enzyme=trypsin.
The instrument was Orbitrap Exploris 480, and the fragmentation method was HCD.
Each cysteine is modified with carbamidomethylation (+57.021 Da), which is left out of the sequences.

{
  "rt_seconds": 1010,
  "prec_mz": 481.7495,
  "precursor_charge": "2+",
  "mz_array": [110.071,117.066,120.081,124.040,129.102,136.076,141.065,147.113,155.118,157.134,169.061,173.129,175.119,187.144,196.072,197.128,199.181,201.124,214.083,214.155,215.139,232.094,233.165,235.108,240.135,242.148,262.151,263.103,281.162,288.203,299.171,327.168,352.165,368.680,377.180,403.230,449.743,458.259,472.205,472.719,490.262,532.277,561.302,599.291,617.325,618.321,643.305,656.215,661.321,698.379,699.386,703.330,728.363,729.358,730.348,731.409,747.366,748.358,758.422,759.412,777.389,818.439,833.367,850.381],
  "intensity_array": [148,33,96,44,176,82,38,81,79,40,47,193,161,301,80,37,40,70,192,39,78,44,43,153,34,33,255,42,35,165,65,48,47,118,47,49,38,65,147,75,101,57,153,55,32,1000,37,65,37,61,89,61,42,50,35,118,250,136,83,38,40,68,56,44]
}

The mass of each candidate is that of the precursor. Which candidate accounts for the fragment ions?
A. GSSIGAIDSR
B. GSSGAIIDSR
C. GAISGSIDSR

Chosen: A (GSSIGAIDSR).

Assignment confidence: 99%
Ion assignments:
mz,ion
175.119,y1+
262.151,y2+
377.180,y3+
490.262,y4+
561.302,y5+
618.321,y6+
731.409,y7+
818.439,y8+
232.094,b3+
214.083,b3-H2O+
327.168,b4-H2O+
117.066,a2+
242.148,internal IGA